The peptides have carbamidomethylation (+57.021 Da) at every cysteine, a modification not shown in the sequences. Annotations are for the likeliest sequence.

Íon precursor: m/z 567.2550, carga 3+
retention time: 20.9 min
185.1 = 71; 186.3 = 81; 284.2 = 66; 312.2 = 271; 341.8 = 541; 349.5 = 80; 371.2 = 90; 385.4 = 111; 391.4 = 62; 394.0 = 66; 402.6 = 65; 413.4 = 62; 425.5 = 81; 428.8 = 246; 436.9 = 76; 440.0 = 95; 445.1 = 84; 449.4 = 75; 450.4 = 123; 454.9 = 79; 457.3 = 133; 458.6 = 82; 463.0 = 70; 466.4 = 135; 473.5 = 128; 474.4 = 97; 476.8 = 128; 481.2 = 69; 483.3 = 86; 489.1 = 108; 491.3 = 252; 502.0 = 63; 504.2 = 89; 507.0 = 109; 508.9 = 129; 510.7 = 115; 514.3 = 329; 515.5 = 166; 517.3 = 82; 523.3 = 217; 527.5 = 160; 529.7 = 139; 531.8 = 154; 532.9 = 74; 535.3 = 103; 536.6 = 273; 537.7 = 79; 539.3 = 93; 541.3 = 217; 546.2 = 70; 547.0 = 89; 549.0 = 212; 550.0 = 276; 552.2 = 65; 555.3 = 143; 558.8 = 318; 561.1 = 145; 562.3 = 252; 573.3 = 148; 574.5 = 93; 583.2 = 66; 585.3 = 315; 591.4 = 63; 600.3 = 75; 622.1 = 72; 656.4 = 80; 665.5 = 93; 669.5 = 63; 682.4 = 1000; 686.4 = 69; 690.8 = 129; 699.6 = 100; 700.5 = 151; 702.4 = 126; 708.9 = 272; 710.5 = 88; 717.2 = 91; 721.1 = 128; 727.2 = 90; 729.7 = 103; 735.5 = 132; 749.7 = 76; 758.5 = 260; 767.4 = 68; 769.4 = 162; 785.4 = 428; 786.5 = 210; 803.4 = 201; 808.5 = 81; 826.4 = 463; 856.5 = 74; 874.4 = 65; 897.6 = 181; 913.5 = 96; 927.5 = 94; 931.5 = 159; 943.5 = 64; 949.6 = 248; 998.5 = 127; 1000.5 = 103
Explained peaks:
y2	312.2
y4	514.3
y5	585.3
y6	682.4
y6++	341.8
y7	769.4
y7++	385.4
y8	826.4
y9	897.6
y9++	449.4
y10	998.5
y12++	622.1
y13++	665.5
y14++	708.9
y15++	758.5
b2	185.1
b3	284.2
b4	371.2
b6	573.3
b7	702.4
b8	803.4
b9	874.4
b10	931.5
b10++	466.4
b8-H2O	785.4
b9-H2O	856.5
b11-H2O	1000.5
b6-H2O or y11-H2O++	555.3
b8-H2O M+1	786.5
Assignment: SPVSSDETAGSPASDHR
Estimated confidence: near certain
Formula: C67H106N22O30; Calculated monoisotopic mass: 1698.7445 Da; Error: -0.8 ppm; Matched intensity: 43%; Neutral mass: 1698.743 Da

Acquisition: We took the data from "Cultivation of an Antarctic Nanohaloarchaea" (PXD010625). Experimental condition: run type: fraction series; organism: Candidatus Nanohaloarchaeum antarcticus with Halorubrum lacusprofundi (enrichment co-culture); material: cells (whole cell protein extract); extract: SDS-PAGE gel slice, in-gel trypsin digest; fraction: gel slice 175-315 kDa. The digest was prepared with trypsin. Recorded on Orbitrap Fusion Lumos. Low-resolution MS/MS; allow 0.5 m/z on fragment masses.